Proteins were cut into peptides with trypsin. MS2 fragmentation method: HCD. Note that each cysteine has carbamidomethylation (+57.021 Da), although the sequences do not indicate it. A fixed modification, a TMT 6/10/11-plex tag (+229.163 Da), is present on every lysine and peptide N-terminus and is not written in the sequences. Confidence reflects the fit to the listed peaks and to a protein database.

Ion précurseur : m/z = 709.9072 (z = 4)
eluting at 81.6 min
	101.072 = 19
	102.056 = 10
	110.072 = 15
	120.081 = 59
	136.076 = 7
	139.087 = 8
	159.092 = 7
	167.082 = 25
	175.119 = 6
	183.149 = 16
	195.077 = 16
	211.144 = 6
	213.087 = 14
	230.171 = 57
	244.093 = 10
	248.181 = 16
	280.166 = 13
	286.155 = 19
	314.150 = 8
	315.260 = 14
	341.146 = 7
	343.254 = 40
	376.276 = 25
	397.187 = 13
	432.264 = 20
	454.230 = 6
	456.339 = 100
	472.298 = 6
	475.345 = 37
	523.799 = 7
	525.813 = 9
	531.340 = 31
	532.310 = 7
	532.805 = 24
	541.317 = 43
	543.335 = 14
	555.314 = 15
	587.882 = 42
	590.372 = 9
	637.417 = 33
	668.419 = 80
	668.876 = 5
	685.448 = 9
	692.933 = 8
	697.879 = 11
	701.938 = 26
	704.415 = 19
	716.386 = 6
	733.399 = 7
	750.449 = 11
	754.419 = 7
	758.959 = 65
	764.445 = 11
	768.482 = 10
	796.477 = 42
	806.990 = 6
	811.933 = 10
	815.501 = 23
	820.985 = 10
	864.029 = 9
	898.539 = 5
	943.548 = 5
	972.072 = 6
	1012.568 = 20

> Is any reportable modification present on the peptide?
Yes. The peptide carries the following: phosphorylation on S7.

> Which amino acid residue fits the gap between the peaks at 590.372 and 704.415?
Observed difference: 114.043. Matching residue: asparagine (N). Residue mass: 114.043.

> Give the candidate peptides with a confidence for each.
ILPDQFS(ph)PLNEVLKNDVK (prob. 99%)

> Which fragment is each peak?
imm Q at 101.072; imm E at 102.056; imm F at 120.081; int. LP-CO at 183.149; int. LP at 211.144; int. PD at 213.087; whole tag at 230.171; int. DQ at 244.093; a1 at 315.260; int. PDQ at 341.146; b1 at 343.254; y1 at 376.276; int. LPDQ at 454.230; b2 at 456.339; y2 at 475.345; y5^2 at 531.340; y6^2 at 587.882; y3 at 590.372; y7^2 at 637.417; b4 at 668.419; y8-H2O^2 at 692.933; y8^2 at 701.938; y4 at 704.415; y9-NH3^2 at 750.449; y9^2 at 758.959; a5 at 768.482; b5 at 796.477; y10-NH3^2 at 806.990; y10^2 at 815.501; y11^2 at 864.029; y12-H3PO4^2 at 898.539; b6 at 943.548; y13-H3PO4^2 at 972.072; b7-H3PO4 at 1012.568

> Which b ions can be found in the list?
b1, b2, b4, b5 and b6.